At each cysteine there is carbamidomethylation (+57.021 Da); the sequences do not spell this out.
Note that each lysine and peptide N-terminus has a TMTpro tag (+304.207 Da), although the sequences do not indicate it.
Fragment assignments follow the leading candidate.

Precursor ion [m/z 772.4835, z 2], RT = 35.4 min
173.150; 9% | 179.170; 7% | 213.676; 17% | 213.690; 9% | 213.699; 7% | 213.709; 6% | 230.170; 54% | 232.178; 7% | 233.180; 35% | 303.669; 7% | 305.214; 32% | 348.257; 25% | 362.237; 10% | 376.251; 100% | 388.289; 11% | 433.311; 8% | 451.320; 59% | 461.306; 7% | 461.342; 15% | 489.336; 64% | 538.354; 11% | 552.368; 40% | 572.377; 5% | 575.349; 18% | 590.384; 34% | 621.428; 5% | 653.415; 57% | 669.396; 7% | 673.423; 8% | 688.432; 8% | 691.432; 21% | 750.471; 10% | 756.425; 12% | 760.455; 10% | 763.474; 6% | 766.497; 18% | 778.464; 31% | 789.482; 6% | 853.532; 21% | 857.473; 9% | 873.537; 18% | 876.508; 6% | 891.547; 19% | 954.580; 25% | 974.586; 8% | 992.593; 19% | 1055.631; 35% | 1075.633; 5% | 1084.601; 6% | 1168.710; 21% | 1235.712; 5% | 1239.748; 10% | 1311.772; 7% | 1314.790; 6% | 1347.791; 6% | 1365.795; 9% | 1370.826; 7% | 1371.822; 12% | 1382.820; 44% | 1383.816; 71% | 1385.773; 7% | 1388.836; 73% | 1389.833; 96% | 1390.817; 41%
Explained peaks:
451.320: y1
552.368: y2
653.415: y3
766.497: y4
853.532: y5
954.580: y6
1055.631: y7
1168.710: y8
376.251: b1
489.336: b2
590.384: b3
691.432: b4
778.464: b5
891.547: b6
992.593: b7
433.311: y1-H2O
572.377: b3-H2O
673.423: b4-H2O
760.455: b5-H2O
873.537: b6-H2O
974.586: b7-H2O
1075.633: b8-H2O
348.257: a1
461.342: a2
750.471: a5
763.474: parent-H2O²⁺
305.214: cleaved tag
Ranking:
1) AITTSLTTK	secure, 99%
Theoretical neutral mass: 1542.9478 Da; Precursor mass error: +3.0 ppm; Explained intensity: 52%; Bond coverage: 8 of 8; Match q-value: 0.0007; Taxon: Homo sapiens

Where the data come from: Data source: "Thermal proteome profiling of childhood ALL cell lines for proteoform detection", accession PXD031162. Species sampled: Homo sapiens. Conditions of this sample: material: cells; health: childhood B cell precursor acute lymphoblastic leukemia; extract: soluble protein after heat treatment; fraction: 56. Cleavage enzyme: trypsin. The measurements used Q Exactive HF as the mass spectrometer and HCD for fragmentation.